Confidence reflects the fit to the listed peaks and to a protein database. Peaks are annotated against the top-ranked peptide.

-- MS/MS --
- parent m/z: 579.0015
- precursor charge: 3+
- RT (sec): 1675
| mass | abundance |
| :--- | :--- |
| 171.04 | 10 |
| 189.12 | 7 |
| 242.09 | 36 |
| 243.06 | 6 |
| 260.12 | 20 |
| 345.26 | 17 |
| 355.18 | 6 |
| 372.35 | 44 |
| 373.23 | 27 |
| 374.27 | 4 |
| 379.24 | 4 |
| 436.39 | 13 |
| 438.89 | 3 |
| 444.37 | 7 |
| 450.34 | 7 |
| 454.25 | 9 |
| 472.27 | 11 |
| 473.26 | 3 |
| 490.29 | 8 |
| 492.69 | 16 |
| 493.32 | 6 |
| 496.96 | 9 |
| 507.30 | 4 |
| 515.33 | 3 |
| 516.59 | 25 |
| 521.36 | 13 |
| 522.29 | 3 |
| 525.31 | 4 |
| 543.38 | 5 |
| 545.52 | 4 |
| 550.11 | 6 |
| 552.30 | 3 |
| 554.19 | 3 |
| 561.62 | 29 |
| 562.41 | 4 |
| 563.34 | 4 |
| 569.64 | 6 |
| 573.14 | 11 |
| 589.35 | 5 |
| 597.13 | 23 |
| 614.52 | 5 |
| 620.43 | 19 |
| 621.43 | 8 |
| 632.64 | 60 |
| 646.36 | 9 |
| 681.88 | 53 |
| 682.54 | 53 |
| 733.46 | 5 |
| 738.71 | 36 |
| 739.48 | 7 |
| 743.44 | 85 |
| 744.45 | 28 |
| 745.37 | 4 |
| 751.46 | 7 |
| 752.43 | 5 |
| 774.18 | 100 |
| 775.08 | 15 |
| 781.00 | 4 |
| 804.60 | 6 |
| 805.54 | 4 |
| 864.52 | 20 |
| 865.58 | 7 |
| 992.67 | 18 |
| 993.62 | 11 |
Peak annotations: 490.29 [y4], 589.35 [y5 +V], 646.36 [y6 +G], 743.44 [y7 +P], 372.35 [y7++], 436.39 [y8++ +K], 561.62 [y10++ +HL], 597.13 [y11++ +A], 632.64 [y12++ +A], 681.88 [y13++ +V], 738.71 [y14++ +I], 774.18 [y15++ +A], 516.59 [y15+++], 189.12 [b2 +ST], 260.12 [b3 +A], 472.27 [b5 +IV], 543.38 [b6 +A], 751.46 [b8 +AH], 864.52 [b9 +L], 992.67 [b10 +K], 496.96 [b10++], 545.52 [b11++ +P], 781.00 [b16++], 521.36 [b16+++], 171.04 [b2-H2O], 242.09 [b3-H2O], 355.18 [b4-H2O], 454.25 [b5-H2O], 525.31 [b6-H2O], 733.46 [b8-H2O], 345.26 [a4], 492.69 [y9++ or y14+++], 573.14 [precursor-H2O+++], 744.45 [y7 13C], 865.58 [b9 13C], 993.62 [b10 13C]
Candidate: STAIVAAHLKPGVSVER
Chance of being right: 0.99
PTMs: none
Elemental formula: C76H131N23O23
Calculated monoisotopic mass: 1733.9788 Da
Cleavages seen: 13 of 16
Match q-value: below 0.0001
Species: Cutibacterium granulosum
Precursor neutral mass: 1733.983 Da
Residues whose order the peaks leave open: S1-T2, S14-E16

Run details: organism=Cutibacterium granulosum DSM 20700. Cleaved with trypsin. The fragmentation method was CID, and the measurements were made on Orbitrap Fusion Lumos. Expect fragment mass errors of up to 0.5 m/z.